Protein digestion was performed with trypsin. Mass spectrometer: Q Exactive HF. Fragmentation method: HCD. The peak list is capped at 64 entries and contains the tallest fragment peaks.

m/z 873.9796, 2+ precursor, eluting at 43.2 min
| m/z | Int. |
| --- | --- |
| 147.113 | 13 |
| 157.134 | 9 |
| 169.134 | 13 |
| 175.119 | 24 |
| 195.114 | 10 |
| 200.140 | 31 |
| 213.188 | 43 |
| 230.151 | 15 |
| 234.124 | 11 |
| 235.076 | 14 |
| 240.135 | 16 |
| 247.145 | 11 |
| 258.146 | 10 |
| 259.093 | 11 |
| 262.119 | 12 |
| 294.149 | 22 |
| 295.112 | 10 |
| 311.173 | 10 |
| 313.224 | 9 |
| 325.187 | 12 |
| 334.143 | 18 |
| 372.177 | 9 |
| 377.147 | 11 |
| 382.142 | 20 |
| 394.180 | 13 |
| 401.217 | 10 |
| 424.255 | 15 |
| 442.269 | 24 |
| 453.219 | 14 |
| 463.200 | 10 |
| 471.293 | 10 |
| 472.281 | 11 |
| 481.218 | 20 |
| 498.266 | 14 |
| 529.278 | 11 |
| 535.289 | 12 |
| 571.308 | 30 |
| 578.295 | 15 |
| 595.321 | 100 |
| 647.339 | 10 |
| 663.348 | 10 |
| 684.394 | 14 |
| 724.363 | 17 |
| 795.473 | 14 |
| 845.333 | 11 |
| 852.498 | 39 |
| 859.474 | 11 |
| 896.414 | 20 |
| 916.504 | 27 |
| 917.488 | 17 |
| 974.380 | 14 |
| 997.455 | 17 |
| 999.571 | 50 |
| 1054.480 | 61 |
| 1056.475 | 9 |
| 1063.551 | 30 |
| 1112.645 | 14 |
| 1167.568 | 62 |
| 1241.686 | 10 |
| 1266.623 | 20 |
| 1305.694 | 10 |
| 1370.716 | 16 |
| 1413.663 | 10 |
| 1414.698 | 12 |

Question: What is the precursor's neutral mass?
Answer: 1745.945 Da [(m/z − 1.00728) × 2].

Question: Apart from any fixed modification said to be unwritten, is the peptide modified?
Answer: Yes. Modification(s): oxidation on M14.

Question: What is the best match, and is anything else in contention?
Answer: IAKEEIFGPVQQIM(+15.99)K
Estimated probability: 0.99

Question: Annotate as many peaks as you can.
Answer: 147.113 [y1], 157.134 [a2], 230.151 [y2-CH4SO], 294.149 [y2], 313.224 [b3], 424.255 [b4-H2O], 442.269 [b4], 471.293 [y4-CH4SO], 535.289 [y4], 571.308 [b5], 663.348 [y5], 684.394 [b6], 795.473 [y7-CH4SO], 852.498 [y8-CH4SO], 859.474 [y7], 916.504 [y8], 999.571 [y9-CH4SO], 1063.551 [y9], 1112.645 [y10-CH4SO], 1241.686 [y11-CH4SO], 1305.694 [y11]

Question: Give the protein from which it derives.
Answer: Aldehyde dehydrogenase 1A1 (ALDH1A1, P00352), residues 396 to 410.

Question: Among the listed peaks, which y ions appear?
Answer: y1, y2, y4, y5, y7, y8, y9 and y11.